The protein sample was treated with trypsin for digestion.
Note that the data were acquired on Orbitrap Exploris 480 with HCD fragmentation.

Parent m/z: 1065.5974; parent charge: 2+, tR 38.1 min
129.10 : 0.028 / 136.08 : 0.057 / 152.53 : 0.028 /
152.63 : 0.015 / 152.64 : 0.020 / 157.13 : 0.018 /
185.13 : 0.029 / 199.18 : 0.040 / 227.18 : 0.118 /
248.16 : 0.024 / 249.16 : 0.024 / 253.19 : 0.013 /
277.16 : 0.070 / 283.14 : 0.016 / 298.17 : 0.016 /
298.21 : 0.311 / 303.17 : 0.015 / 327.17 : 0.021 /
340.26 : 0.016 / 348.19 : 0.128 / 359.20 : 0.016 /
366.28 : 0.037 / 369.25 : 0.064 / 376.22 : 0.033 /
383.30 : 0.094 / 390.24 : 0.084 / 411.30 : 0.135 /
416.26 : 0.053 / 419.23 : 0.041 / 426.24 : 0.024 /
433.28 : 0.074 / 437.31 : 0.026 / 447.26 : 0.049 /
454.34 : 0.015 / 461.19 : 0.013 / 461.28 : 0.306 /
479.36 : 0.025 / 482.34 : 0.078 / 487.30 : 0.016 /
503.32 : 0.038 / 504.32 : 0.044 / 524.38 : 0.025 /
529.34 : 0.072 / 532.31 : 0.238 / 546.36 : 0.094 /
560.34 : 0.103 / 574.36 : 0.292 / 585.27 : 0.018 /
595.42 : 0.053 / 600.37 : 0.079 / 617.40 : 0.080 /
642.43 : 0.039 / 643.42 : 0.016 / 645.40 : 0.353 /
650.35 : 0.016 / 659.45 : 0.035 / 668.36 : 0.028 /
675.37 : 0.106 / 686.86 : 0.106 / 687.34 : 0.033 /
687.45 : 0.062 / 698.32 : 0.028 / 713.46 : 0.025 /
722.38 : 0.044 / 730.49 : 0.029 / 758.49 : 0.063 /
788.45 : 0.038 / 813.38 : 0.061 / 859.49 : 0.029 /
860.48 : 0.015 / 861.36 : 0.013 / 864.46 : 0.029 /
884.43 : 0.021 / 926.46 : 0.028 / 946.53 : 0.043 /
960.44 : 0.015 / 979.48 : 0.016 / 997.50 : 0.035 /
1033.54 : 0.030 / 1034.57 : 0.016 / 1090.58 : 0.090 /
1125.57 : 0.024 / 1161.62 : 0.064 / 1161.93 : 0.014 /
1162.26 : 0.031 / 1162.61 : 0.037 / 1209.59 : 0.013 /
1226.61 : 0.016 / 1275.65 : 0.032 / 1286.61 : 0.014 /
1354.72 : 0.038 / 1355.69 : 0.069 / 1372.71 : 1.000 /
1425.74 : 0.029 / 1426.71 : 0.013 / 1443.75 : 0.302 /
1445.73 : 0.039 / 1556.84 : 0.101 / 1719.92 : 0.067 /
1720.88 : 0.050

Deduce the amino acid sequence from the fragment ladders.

Given a precursor m/z of 1065.5974 and a charge of 2+, the neutral mass equals 2129.180 Da.

y series, C-terminal residue first, counted from water plus a proton (19.018):
y2 248.16: +229.14 = possibly K + T
y3 376.22: +128.06 = Q
y4 447.26: +71.04 = A
y5 560.34: +113.08 = L/I
y6 675.37: +115.03 = D
y7 788.45: +113.08 = L/I
y8 859.49: +71.04 = A
y9 946.53: +87.04 = S
y10 1033.54: +87.01 = S
y11 1090.58: +57.04 = G
y12 1161.62: +71.04 = A
y13 1275.65: +114.03 = N
y14 1372.71: +97.06 = P
y15 1443.75: +71.04 = A
y16 1556.84: +113.09 = L/I
Beyond the last y ion, up to the whole peptide (MH+): 573.35 = a stretch that the mass alone does not identify

b-ion ladder, read starting at the N-terminus, from a single proton (1.007):
b2 227.18: +226.17 = perhaps L/I + L/I
b3 298.21: +71.03 = A
b4 411.30: +113.09 = L/I
b5 574.36: +163.06 = Y
b6 687.45: +113.09 = L/I
b7 758.49: +71.04 = A

Combined: <226.17>ALYLAPNAGSSALDLAQ<229.14>. These steps give only the mass of each gap. Each L may be isoleucine.

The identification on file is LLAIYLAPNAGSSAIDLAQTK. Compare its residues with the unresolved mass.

The gap of 226.17 is LL, calculated 226.168.
The gap of 229.14 is TK, calculated 229.143.
The whole peptide comes to 2129.173 Da, against 2129.180 measured.

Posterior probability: 0.99
Fragment assignments: y2 = 248.16 | y3 = 376.22 | y4 = 447.26 | y5 = 560.34 | y6 = 675.37 | y7 = 788.45 | y8 = 859.49 | y9 = 946.53 | y10 = 1033.54 | y11 = 1090.58 | y12 = 1161.62 | y13 = 1275.65 | y14 = 1372.71 | y14++ = 686.86 | y15 = 1443.75 | y15++ = 722.38 | y16 = 1556.84 | b2 = 227.18 | b3 = 298.21 | b4 = 411.30 | b5 = 574.36 | b6 = 687.45 | b7 = 758.49 | y1-H2O = 129.10 | y3-NH3 = 359.20 | y14-NH3 = 1355.69 | y15-H2O = 1425.74 | y15-NH3 = 1426.71 | a2 = 199.18 | a4 = 383.30 | a5 = 546.36 | a6 = 659.45 | a7 = 730.49 | LA-CO internal = 157.13 | LA internal = 185.13 | IY-CO internal = 249.16 | IY internal = 277.16 | APN internal = 283.14 | AIY internal = 348.19 | IYL internal = 390.24 | LAIY internal = 461.28 | Imm-Y = 136.08